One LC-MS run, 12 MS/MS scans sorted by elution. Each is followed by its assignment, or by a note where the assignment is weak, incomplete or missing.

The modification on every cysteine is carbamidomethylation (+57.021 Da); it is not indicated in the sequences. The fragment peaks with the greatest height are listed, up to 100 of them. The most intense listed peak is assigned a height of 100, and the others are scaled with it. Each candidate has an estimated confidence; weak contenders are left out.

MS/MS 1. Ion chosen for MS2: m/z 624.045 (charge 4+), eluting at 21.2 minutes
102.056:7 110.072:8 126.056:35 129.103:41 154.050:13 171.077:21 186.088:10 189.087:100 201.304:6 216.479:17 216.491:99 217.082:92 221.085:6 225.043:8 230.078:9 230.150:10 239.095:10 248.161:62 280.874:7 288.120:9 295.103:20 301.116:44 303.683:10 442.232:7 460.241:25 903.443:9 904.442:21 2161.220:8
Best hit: SEANDAVNSSTKEEKGEEKPDTK - 60%
Peak annotations:
| m/z | ion |
|---|---|
| 189.087 | a2 |
| 217.082 | b2 |
| 248.161 | y2 |
| 301.116 | internal AND |
| 129.103 | y1-H2O |
| 460.241 | y4 |
| 186.088 | internal AN |
| 230.150 | y2-H2O |
| 230.078 | internal ND |
| 903.443 | y8 |
| 288.120 | b3 |
| 442.232 | y4-H2O |
| 102.056 | imm E |

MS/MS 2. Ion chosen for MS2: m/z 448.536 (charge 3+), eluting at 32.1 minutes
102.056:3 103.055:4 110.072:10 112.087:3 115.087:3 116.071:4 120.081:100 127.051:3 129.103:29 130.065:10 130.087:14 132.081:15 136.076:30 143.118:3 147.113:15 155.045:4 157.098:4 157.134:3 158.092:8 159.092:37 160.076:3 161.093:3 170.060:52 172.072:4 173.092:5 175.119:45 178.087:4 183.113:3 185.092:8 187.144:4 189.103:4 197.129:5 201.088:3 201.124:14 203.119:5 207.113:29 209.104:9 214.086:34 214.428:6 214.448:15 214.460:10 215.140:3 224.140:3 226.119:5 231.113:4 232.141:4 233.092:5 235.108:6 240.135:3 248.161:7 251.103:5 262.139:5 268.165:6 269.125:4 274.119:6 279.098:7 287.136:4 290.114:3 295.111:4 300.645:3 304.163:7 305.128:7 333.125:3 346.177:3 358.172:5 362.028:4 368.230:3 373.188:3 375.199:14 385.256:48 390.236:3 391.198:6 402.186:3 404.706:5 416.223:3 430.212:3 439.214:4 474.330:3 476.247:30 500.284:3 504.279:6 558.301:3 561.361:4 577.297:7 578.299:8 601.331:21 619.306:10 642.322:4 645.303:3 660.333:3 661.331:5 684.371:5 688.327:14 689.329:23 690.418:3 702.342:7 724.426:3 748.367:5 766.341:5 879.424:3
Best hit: WYDLM(ox)DNKDK - 90%
Chemical formula: C59H86N14O20S | Monoisotopic mass: 1342.5864 Da | Taxon: Homo sapiens
Peak annotations:
| m/z | ion |
|---|---|
| 159.092 | imm W |
| 136.076 | imm Y |
| 129.103 | y1-H2O |
| 147.113 | y1 |
| 130.087 | y1-NH3 |
| 619.306 | y5 |
| 702.342 | y6-CH4SO |
| 504.279 | y4 |
| 766.341 | y6 |
| 262.139 | y2 |
| 879.424 | y7 |
| 390.236 | y3 |

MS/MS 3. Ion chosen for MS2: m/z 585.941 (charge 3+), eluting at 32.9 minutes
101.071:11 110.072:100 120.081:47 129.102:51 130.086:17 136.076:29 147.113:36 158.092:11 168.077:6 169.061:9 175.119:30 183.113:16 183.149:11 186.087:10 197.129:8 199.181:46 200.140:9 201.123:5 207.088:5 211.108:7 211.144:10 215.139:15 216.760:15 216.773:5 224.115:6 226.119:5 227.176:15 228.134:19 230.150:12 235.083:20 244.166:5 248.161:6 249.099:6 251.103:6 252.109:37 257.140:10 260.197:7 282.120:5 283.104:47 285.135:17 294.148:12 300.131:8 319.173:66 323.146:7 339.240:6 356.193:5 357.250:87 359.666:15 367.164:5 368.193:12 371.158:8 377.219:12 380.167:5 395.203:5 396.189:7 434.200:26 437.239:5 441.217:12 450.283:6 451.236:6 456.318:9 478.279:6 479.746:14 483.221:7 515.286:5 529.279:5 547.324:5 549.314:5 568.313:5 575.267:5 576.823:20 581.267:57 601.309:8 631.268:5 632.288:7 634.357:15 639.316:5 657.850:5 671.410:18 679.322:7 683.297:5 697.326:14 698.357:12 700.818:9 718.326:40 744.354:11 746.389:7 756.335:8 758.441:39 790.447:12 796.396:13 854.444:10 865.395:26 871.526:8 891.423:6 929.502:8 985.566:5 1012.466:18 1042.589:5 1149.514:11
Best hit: LNQHNHFFHFDGSR - 99%
Chemical formula: C79H106N26O21 | Monoisotopic mass: 1754.8026 Da
Peak annotations:
| m/z | ion |
|---|---|
| 110.072 | imm H |
| 319.173 | y3 |
| 581.267 | y5 |
| 120.081 | imm F |
| 718.326 | y6 |
| 175.119 | y1 |
| 865.395 | y7 |
| 434.200 | y4 |
| 228.134 | b2 |
| 1012.466 | y8 |
| 359.666 | y6²⁺ |
| 101.071 | imm Q |
| 1149.514 | y9 |
| 744.354 | b6 |
| 158.092 | y1-NH3 |
| 200.140 | a2 |
| 700.818 | y11²⁺ |
| 756.335 | y12-NH3²⁺ |
| 211.108 | b2-NH3 |
| 632.288 | y10²⁺ |
| 891.423 | b7 |
| 575.267 | y9²⁺ |
| 356.193 | b3 |
| 380.167 | internal NQH |

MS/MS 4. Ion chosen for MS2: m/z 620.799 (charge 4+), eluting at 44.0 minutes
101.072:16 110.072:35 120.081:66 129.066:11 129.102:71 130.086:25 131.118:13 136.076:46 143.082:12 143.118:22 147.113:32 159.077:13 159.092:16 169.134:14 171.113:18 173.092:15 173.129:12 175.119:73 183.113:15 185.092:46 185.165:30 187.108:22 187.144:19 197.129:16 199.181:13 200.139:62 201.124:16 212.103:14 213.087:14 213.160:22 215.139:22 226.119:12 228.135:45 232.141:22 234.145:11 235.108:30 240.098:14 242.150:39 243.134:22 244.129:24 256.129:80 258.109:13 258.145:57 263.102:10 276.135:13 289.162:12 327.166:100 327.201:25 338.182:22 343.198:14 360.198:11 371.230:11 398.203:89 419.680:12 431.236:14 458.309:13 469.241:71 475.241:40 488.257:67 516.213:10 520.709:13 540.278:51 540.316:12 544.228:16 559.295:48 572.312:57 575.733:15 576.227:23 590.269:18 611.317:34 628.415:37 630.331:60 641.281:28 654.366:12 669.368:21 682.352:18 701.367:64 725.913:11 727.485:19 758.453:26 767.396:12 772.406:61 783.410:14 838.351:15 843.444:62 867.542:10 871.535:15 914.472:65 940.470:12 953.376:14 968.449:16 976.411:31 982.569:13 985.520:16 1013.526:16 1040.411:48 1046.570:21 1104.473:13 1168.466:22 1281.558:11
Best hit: SGILEQTGATAAVLQSDTM(ox)DHYR - 98%
Chemical formula: C103H166N30O39S | Monoisotopic mass: 2479.1649 Da | Taxon: Homo sapiens
Peak annotations:
| m/z | ion |
|---|---|
| 175.119 | y1 |
| 258.145 | b3 |
| 1040.411 | y8 |
| 136.076 | imm Y |
| 475.241 | y3 |
| 110.072 | imm H |
| 976.411 | y8-CH4SO |
| 641.281 | y10²⁺ |
| 576.227 | y9-NH3²⁺ |
| 338.182 | y2 |
| 1168.466 | y9 |
| 590.269 | y4 |
| 101.072 | imm Q |
| 838.351 | y6 |
| 575.733 | y9-H2O²⁺ |
| 953.376 | y7 |
| 1104.473 | y9-CH4SO |
| 520.709 | y8²⁺ |
| 419.680 | y6²⁺ |
| 940.470 | b10-H2O |
| 371.230 | b4 |
| 1281.558 | y10 |

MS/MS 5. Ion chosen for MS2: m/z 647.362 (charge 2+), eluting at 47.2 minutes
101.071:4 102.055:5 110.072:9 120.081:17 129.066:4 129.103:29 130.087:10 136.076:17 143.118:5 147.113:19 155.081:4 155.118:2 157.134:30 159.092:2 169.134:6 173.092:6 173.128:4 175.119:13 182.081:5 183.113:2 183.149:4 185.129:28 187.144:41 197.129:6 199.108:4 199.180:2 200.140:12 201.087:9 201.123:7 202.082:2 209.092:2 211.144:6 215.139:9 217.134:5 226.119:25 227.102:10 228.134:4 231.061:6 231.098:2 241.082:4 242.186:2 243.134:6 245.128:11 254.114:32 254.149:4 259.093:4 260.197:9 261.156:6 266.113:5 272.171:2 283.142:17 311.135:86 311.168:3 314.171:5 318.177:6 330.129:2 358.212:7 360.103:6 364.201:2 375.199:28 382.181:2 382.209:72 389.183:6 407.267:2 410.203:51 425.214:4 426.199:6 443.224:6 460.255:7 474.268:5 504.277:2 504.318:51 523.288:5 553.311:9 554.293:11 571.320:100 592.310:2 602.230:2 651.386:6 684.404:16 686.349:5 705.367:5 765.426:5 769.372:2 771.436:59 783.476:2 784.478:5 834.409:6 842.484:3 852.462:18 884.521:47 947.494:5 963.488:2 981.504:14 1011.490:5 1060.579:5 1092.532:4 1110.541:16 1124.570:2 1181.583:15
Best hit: (pyro)-QAAGVISLPVGGNK - 99%
Chemical formula: C57H96N16O18 | Monoisotopic mass: 1292.7089 Da | Taxon: Homo sapiens
Peak annotations:
| m/z | ion |
|---|---|
| 571.320 | y6 |
| 311.135 | b4 |
| 382.209 | a5 |
| 771.436 | y8 |
| 410.203 | b5 |
| 884.521 | y9 |
| 254.114 | b3 |
| 129.103 | y1-H2O |
| 375.199 | y4 |
| 226.119 | a3 |
| 147.113 | y1 |
| 283.142 | a4 |
| 684.404 | y7 |
| 554.293 | y6-NH3 |
| 130.087 | y1-NH3 |
| 201.123 | internal IS |
| 197.129 | internal PV |
| 169.134 | internal PV-CO |
| 318.177 | y3 |
| 261.156 | y2 |
| 211.144 | internal LP |
| 474.268 | y5 |
| 523.288 | b6 |
| 425.214 | internal PVGGN |
| 228.134 | internal AGV |
| 254.149 | internal PVG |
| 155.081 | a2 |
| 183.149 | internal LP-CO |
| 129.066 | internal AG |
| 101.071 | imm Q |
| 173.128 | internal IS-CO |
| 592.310 | b7-H2O |
| 183.113 | internal IS-H2O |
Probably mixed in: IAEESNFPFIK (2+), giving b2 185.129, y2 260.197, b3 314.171, y3 407.267, y4 504.318, y5 651.386, y6 765.426, y7 852.462, y8 981.504, y9 1110.541, y10 1181.583

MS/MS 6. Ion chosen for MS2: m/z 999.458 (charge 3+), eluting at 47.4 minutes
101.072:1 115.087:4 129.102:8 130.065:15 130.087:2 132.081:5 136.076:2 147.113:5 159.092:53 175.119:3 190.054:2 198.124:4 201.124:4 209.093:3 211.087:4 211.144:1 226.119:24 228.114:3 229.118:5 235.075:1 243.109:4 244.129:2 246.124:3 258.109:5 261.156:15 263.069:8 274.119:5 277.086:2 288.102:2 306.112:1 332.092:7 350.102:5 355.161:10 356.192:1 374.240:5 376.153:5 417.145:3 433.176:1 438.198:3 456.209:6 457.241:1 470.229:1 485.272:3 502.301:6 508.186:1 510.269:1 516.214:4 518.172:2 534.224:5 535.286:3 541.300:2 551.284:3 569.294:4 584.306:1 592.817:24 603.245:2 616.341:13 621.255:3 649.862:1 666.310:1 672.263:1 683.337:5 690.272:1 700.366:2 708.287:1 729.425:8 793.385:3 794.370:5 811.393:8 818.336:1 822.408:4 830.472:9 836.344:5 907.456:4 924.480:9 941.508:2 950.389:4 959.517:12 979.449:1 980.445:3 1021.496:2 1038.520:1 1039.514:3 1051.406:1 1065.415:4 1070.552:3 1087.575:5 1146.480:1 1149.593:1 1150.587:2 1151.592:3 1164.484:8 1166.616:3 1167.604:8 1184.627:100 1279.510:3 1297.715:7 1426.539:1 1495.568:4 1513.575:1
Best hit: VEM(ox)GTSSQNDVDM(ox)SWIPQETLNQINK - 99%
Chemical formula: C124H198N34O48S2 | Monoisotopic mass: 2995.3539 Da | Taxon: Homo sapiens
Peak annotations:
| m/z | ion |
|---|---|
| 1184.627 | y10 |
| 159.092 | imm W |
| 226.119 | internal PQ |
| 592.817 | y10²⁺ |
| 261.156 | y2 |
| 616.341 | y5 |
| 959.517 | y8 |
| 355.161 | internal PQE |
| 830.472 | y7 |
| 1167.604 | y10-NH3 |
| 1164.484 | b11 |
| 263.069 | internal DM(ox) |
| 129.102 | y1-H2O |
| 729.425 | y6 |
| 1297.715 | y11 |
| 332.092 | internal DM(ox)S-H2O |
| 456.209 | internal PQET |
| 502.301 | y4 |
| 147.113 | y1 |
| 374.240 | y3 |
| 229.118 | b2 |
| 376.153 | b3 |
| 534.224 | b5 |
| 258.109 | internal QE |
| 1087.575 | y9 |
| 350.102 | internal DM(ox)S |
| 274.119 | internal SW |
| 836.344 | b8 |
| 683.337 | internal PQETLN |
| 198.124 | internal PQ-CO |
| 1065.415 | b10 |
| 569.294 | internal PQETL |
| 950.389 | b9 |
| 516.214 | b5-H2O |
| 1495.568 | b14-H2O |
| 243.109 | internal QN |
| 201.124 | a2 |
| 535.286 | y9-H2O²⁺ |
| 621.255 | b6 |
| 246.124 | internal SW-CO |
| 1070.552 | y9-NH3 |
| 485.272 | y4-NH3 |
| 1166.616 | y10-H2O |
| 1279.510 | b12 |
| 244.129 | y2-NH3 |
| 603.245 | b6-H2O |
| 288.102 | internal M(ox)GT-H2O |
| 130.087 | y1-NH3 |
| 941.508 | y8-H2O |
| 277.086 | internal EM(ox) |
| 235.075 | internal M(ox)S |
| 306.112 | internal M(ox)GT |
| 356.192 | internal LNQ |
| 708.287 | b7 |
| 211.144 | internal IP |
| 690.272 | b7-H2O |
| 1426.539 | b13 |
| 1146.480 | b11-H2O |
| 101.072 | imm Q |
| 818.336 | b8-H2O |
| 433.176 | b4 |
| 1513.575 | b14 |
| 457.241 | internal TLNQ |
| 584.306 | y10-NH3²⁺ |

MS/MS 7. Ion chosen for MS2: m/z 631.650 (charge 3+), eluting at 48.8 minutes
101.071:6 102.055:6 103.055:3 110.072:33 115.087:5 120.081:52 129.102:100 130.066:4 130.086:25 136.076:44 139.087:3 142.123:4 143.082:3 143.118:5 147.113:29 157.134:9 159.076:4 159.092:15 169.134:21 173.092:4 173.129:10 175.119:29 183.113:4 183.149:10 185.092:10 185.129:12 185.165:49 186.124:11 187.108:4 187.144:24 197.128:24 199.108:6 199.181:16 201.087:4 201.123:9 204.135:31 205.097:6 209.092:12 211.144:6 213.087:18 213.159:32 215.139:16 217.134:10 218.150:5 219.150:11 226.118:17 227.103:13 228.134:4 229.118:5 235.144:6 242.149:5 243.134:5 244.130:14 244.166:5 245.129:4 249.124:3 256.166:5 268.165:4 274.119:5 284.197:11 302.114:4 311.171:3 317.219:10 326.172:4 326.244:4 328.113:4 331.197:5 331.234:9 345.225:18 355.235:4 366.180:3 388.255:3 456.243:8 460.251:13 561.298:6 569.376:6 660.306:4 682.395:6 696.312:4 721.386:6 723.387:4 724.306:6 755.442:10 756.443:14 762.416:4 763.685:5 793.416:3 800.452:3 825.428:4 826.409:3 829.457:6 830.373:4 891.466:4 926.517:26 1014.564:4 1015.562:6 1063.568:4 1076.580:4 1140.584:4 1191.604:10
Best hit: KDPDINM(ox)HPFFFALGK - 99%
Chemical formula: C89H129N21O23S | Monoisotopic mass: 1891.9291 Da | Taxon: Homo sapiens
Peak annotations:
| m/z | ion |
|---|---|
| 129.102 | y1-H2O |
| 120.081 | imm F |
| 110.072 | imm H |
| 204.135 | y2 |
| 147.113 | y1 |
| 926.517 | y8 |
| 130.086 | y1-NH3 |
| 226.118 | b2-H2O |
| 244.130 | b2 |
| 227.103 | b2-NH3 |
| 186.124 | y2-H2O |
| 317.219 | y3 |
| 682.395 | y6 |
| 829.457 | y7 |
| 724.306 | internal PDINM(ox)H |
| 242.149 | internal ALG |
| 328.113 | internal DPD |
| 723.387 | internal PFFFAL |
| 268.165 | y5²⁺ |
| 326.172 | internal PDI |
| 187.108 | y2-NH3 |
| 830.373 | b7 |
| 1063.568 | y9 |
| 388.255 | y4 |
| 366.180 | internal FFA |

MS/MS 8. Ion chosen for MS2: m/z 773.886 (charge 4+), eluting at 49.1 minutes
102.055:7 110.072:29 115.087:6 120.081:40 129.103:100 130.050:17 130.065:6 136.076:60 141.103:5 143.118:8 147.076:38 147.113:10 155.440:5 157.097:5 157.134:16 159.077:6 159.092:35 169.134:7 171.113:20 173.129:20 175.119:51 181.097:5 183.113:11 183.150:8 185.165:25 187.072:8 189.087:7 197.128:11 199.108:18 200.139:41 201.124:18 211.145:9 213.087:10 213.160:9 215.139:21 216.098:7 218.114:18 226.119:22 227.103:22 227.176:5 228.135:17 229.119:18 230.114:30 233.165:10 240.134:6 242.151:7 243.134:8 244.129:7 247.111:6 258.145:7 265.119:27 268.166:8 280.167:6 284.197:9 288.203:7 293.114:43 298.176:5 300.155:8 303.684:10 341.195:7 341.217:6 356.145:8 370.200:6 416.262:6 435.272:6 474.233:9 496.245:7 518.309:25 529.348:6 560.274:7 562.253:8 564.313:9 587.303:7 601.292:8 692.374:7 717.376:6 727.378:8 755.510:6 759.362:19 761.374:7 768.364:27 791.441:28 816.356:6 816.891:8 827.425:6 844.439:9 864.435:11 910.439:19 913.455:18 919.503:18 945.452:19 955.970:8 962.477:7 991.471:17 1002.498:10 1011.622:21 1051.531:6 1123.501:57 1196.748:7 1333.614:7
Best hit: LDKETTGVM(ox)VLAWDKDM(ox)AHQVQELFR - 90%
Chemical formula: C135H214N36O43S2 | Monoisotopic mass: 3091.5107 Da | Taxon: Homo sapiens
Peak annotations:
| m/z | ion |
|---|---|
| 175.119 | y1 |
| 120.081 | imm F |
| 159.092 | imm W |
| 110.072 | imm H |
| 791.441 | y6 |
| 945.452 | y15²⁺ |
| 201.124 | a2 |
| 913.455 | y15-CH4SO²⁺ |
| 229.119 | b2 |
| 919.503 | y7 |
| 991.471 | b9 |
| 564.313 | y4 |
| 284.197 | internal VLA |
| 844.439 | b8 |
| 816.891 | y13²⁺ |
| 587.303 | b5 |
| 496.245 | b9²⁺ |
| 102.055 | imm E |
| 692.374 | y5 |
| 258.145 | internal TGV |
| 240.134 | internal TGV-H2O |
| 1051.531 | y17²⁺ |
| 827.425 | b8-NH3 |
| 435.272 | y3 |
Probably mixed in: FLKPLLIGELAPEEPSQDHGK (3+), giving y1 147.113, y3 341.195, y7 768.364, b9 1011.622, y10 1123.501

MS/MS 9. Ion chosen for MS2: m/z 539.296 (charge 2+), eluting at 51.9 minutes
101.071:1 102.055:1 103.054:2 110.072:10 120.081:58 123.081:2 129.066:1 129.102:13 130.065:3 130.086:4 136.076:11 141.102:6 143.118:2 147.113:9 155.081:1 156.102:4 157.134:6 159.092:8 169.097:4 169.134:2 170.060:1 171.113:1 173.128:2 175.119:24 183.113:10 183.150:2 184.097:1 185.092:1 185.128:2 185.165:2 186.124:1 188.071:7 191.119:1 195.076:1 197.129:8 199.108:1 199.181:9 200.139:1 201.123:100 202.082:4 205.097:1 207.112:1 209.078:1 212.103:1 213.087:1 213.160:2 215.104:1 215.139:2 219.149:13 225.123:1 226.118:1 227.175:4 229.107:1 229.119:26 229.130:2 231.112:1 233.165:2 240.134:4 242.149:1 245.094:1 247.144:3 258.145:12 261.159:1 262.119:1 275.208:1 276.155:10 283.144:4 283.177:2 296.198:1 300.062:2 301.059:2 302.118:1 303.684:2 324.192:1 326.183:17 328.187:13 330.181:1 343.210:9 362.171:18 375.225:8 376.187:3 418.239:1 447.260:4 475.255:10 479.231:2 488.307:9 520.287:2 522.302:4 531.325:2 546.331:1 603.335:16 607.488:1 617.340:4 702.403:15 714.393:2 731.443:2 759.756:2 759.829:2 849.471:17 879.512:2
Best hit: DLFVDLVEK - 99%
Chemical formula: C50H80N10O16 | Monoisotopic mass: 1076.5754 Da | Taxon: Homo sapiens
Peak annotations:
| m/z | ion |
|---|---|
| 201.123 | a2 |
| 120.081 | imm F |
| 229.119 | b2 |
| 362.171 | internal FVD |
| 849.471 | y7 |
| 603.335 | y5 |
| 702.403 | y6 |
| 129.102 | y1-H2O |
| 328.187 | internal VDL |
| 219.149 | internal FV-CO |
| 258.145 | y2-H2O |
| 276.155 | y2 |
| 475.255 | b4 |
| 488.307 | y4 |
| 147.113 | y1 |
| 375.225 | y3 |
| 130.086 | y1-NH3 |
| 447.260 | a4 |
| 376.187 | b3 |
| 247.144 | internal FV |
| 185.165 | internal LV-CO |
| 213.160 | internal LV |
| 233.165 | internal LF-CO |
| 102.055 | imm E |
| 261.159 | internal LF |
| 215.104 | internal VD |

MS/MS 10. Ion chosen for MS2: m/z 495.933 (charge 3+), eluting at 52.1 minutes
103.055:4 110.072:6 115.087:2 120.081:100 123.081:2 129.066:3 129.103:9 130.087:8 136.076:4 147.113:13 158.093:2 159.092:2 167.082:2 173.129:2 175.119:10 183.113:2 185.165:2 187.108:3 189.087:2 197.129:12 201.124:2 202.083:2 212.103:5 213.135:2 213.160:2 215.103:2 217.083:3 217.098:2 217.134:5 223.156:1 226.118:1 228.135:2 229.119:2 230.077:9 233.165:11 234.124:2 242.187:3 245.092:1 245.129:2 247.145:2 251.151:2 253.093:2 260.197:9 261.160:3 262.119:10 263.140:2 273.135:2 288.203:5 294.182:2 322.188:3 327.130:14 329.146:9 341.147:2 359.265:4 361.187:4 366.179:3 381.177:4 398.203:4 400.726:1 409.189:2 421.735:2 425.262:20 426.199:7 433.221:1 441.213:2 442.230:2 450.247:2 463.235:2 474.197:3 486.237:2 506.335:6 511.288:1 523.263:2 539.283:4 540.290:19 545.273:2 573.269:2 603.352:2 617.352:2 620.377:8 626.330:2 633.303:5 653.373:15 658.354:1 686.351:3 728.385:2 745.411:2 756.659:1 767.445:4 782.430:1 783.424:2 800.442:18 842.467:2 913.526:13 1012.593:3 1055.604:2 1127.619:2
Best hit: FPNDVLFLDHIR - 99%
Chemical formula: C70H104N18O18 | Monoisotopic mass: 1484.7776 Da | Taxon: Homo sapiens
Peak annotations:
| m/z | ion |
|---|---|
| 120.081 | imm F |
| 425.262 | y3 |
| 540.290 | y4 |
| 800.442 | y6 |
| 653.373 | y5 |
| 327.130 | internal PND |
| 913.526 | y7 |
| 233.165 | internal LF-CO |
| 175.119 | y1 |
| 230.077 | internal ND |
| 329.146 | internal NDV |
| 426.199 | internal PNDV |
| 110.072 | imm H |
| 217.134 | a2 |
| 212.103 | internal PN |
| 288.203 | y2 |
| 539.283 | internal PNDVL |
| 686.351 | b6 |
| 261.160 | internal LF |
| 474.197 | b4 |
| 1012.593 | y8 |
| 187.108 | internal DV-CO |
| 366.179 | internal LDH |
| 158.093 | y1-NH3 |
| 201.124 | internal LD-CO |
| 245.129 | b2 |
| 202.083 | internal ND-CO |
| 253.093 | internal DH |
| 213.135 | y3²⁺ |
| 573.269 | b5 |
| 523.263 | y4-NH3 |
| 545.273 | a5 |
| 185.165 | internal VL-CO |
| 229.119 | internal LD |
| 251.151 | internal HI |
| 1127.619 | y9 |
| 213.160 | internal VL |
| 442.230 | internal NDVL |
| 215.103 | internal DV |
| 400.726 | y6²⁺ |
| 223.156 | internal HI-CO |
| 658.354 | a6 |
| 782.430 | y6-H2O |

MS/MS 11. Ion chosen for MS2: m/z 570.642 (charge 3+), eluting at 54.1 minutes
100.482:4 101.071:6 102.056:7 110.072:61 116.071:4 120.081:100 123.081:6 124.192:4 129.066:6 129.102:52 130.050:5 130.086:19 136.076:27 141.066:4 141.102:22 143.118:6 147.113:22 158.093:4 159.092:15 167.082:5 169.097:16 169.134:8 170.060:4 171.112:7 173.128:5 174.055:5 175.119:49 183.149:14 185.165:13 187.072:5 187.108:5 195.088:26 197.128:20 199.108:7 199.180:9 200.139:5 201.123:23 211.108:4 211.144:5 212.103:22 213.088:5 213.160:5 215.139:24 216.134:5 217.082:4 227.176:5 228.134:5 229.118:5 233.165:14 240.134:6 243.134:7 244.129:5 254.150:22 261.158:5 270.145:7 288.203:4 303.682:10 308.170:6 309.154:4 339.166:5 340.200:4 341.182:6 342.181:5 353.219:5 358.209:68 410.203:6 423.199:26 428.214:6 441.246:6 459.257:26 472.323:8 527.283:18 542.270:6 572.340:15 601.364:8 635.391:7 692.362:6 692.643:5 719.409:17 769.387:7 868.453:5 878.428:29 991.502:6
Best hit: SKLESFADIFLTPNK - 99%
Chemical formula: C79H124N18O24 | Monoisotopic mass: 1708.9036 Da | Taxon: Homo sapiens
Peak annotations:
| m/z | ion |
|---|---|
| 120.081 | imm F |
| 358.209 | y3 |
| 129.102 | y1-H2O |
| 878.428 | b8 |
| 459.257 | y4 |
| 147.113 | y1 |
| 130.086 | y1-NH3 |
| 527.283 | b5-H2O |
| 719.409 | y6 |
| 572.340 | y5 |
| 102.056 | imm E |
| 199.108 | b2-NH3 |
| 341.182 | y3-NH3 |
| 692.362 | b6 |
| 991.502 | b9 |
| 441.246 | y4-H2O |
| 244.129 | y2-NH3 |
| 261.158 | y2 |
| 216.134 | b2 |
| 340.200 | y3-H2O |

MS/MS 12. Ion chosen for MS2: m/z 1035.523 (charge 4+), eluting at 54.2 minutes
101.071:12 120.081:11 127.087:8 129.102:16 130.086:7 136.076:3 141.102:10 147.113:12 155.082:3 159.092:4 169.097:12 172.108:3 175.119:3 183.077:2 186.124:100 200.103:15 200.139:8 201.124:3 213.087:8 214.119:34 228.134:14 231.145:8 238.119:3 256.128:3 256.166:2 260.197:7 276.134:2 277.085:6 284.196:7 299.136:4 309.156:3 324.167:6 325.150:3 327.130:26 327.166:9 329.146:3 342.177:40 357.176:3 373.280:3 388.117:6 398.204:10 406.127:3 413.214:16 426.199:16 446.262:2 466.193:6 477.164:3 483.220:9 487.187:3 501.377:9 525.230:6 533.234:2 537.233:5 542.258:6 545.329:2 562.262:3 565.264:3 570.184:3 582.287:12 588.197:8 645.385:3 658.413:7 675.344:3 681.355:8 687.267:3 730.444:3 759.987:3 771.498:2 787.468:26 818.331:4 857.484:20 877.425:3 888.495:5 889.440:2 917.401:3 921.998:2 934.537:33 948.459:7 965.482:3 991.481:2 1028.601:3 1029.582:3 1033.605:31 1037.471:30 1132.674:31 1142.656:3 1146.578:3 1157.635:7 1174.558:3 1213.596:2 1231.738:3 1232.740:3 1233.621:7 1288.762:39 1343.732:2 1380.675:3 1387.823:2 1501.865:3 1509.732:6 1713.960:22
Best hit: NVQAEEM(ox)VEFSSGLKGM(ox)SLNLEPDNVGVVVFGNDKLIK - 99%
Chemical formula: C180H292N46O61S2 | Monoisotopic mass: 4138.0602 Da
Peak annotations:
| m/z | ion |
|---|---|
| 186.124 | a2 |
| 342.177 | b3 |
| 1288.762 | y12 |
| 214.119 | b2 |
| 934.537 | y8 |
| 1033.605 | y9 |
| 1132.674 | y10 |
| 327.130 | internal PDN |
| 787.468 | y7 |
| 1713.960 | y16 |
| 857.484 | y16²⁺ |
| 129.102 | y1-H2O |
| 413.214 | b4 |
| 426.199 | internal PDNV |
| 200.103 | internal QA |
| 228.134 | internal VQ |
| 147.113 | y1 |
| 582.287 | internal PDNVGV |
| 101.071 | imm Q |
| 120.081 | imm F |
| 483.220 | internal PDNVG |
| 501.377 | y4 |
| 213.087 | internal PD |
| 200.139 | internal VQ-CO |
| 260.197 | y2 |
| 130.086 | y1-NH3 |
| 388.117 | internal EEM(ox)-H2O |
| 525.230 | b5-NH3 |
| 277.085 | internal EM(ox) |
| 324.167 | b3-H2O |
| 542.258 | b5 |
| 818.331 | b7 |
| 1232.740 | y11 iso1 |
| 406.127 | internal EEM(ox) |
| 172.108 | internal QA-CO |
| 1501.865 | y14 |
| 329.146 | internal QAE |
| 357.176 | internal NLE |
| 1231.738 | y11 |
| 325.150 | b3-NH3 |
| 201.124 | internal SL |
| 477.164 | internal AEEM(ox) |
| 373.280 | y3 |
| 730.444 | y6 |
| 917.401 | b8 |
| 1387.823 | y13 |
| 256.166 | internal VGV |
| 921.998 | y17²⁺ |

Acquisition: Sample details: material: SDS-PAGE gel band of immunoprecipitate; treatment: immunoprecipitation with monoclonal antibody; extract: antibody pull-down, in-gel digest. Protein digestion was performed with trypsin. Fragmented by HCD.